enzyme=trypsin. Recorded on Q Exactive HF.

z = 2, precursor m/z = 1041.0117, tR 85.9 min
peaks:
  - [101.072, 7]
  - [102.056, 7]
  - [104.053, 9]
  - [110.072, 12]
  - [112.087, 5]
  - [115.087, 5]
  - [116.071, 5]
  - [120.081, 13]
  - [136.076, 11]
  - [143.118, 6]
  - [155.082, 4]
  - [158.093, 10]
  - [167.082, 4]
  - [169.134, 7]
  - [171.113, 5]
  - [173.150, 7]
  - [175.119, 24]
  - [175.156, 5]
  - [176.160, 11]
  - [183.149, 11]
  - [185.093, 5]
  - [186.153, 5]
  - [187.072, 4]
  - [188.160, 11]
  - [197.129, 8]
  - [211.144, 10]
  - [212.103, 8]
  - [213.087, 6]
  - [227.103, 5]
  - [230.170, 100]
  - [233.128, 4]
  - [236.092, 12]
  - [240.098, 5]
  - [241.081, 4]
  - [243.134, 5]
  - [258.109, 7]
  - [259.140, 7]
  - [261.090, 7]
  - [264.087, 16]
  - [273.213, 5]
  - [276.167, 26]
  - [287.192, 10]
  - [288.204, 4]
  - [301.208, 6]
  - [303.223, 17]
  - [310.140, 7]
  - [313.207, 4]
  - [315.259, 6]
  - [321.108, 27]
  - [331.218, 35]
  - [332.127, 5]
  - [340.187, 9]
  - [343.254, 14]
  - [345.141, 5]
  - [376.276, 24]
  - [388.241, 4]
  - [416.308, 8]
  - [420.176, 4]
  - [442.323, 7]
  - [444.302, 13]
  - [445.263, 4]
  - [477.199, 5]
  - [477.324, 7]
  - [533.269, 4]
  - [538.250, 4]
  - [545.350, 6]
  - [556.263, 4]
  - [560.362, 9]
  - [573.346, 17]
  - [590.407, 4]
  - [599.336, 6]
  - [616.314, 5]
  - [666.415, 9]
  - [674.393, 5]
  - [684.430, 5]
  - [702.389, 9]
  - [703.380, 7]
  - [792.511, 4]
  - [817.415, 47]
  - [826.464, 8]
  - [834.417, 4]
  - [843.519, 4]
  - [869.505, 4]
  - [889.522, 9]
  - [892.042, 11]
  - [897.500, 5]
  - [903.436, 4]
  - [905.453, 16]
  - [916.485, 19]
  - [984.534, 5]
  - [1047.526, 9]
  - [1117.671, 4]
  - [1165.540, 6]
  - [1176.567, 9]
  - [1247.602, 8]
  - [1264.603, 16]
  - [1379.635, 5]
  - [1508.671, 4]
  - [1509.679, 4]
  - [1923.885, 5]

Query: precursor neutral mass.
Using (m/z − 1.00728) × 2, the mass is 2080.009 Da.

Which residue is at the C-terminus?
Arginine (R)

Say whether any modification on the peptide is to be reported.
Yes. Modification(s): a TMT 6/10/11-plex tag on the N-terminus.

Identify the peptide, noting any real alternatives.
[TMT6plex]-TLEEDVMEAMGIQETR, 99%

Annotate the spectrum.
230.170 -> intact tag | 817.415 -> b5 | 331.218 -> b1 | 276.167 -> y2 | 175.119 -> y1 | 916.485 -> b6 | 573.346 -> b3 | 303.223 -> a1 | 1264.603 -> y11 | 905.453 -> y8 | 444.302 -> b2 | 158.093 -> y1-NH3 | 1176.567 -> b8 | 1047.526 -> b7 | 702.389 -> b4 | 104.053 -> imm(M) | 416.308 -> a2 | 1247.602 -> b9 | 102.056 -> imm(E) | 101.072 -> imm(Q) | 703.380 -> y6 | 259.140 -> y2-NH3 | 1165.540 -> y10 | 545.350 -> a3 | 1379.635 -> y12 | 112.087 -> imm(R-NH3) | 332.127 -> MEA internal | 674.393 -> a4 | 1509.679 -> y13 isotope | 834.417 -> y7 | 533.269 -> y4 | 1508.671 -> y13